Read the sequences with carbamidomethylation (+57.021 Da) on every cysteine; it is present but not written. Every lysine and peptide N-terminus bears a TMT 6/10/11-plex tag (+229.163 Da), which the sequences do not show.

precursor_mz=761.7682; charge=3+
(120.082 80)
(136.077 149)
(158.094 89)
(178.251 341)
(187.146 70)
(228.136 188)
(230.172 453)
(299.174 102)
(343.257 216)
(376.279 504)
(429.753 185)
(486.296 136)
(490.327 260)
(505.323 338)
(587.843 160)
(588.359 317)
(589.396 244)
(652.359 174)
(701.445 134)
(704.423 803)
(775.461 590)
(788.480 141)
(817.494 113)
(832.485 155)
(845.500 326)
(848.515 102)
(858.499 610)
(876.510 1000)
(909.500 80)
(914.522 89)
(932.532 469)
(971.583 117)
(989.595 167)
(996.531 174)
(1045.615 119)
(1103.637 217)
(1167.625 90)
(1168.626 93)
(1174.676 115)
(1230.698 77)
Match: LFVDATINALSGSLM(ox)EK
Estimated confidence: 99%
Alternative assignments: n/a
Modifications: oxidation on M15; Calculated monoisotopic mass: 2282.2598 Da; Mass error: +10.1 ppm; Intensity explained: 83%; Organism: Desulfitobacterium hafniense; Precursor neutral mass: 2282.283 Da; Residues whose order the peaks leave open: G12-L14
Peak identities: 876.510 b6+; 704.423 b4+; 858.499 b6-H2O+; 775.461 b5+; 376.279 y1+; 932.532 y7-CH4SO+; 230.172 intact tag; 505.323 y2+; 845.500 y6-CH4SO+; 588.359 y3-CH4SO+; 490.327 b2+; 589.396 b3+; 1103.637 b8+; 343.257 b1+; 228.136 internal-IN; 652.359 y3+; 996.531 y7+; 989.595 b7+; 788.480 y5-CH4SO+; 701.445 y4-CH4SO+; 1045.615 y8-CH4SO+; 971.583 b7-H2O+; 1174.676 b9+; 848.515 a6+; 299.174 internal-INA; 120.082 immonium F; 909.500 y6+; 1230.698 y10-CH4SO+

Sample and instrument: The origin of the sample is Desulfitobacterium hafniense DCB-2. Sample conditions: strain: DCB-2; material: cells; extract: OFF-Gel peptide fraction; fraction: 01. Digest: trypsin. Spectra were recorded on Orbitrap Fusion Lumos using HCD fragmentation.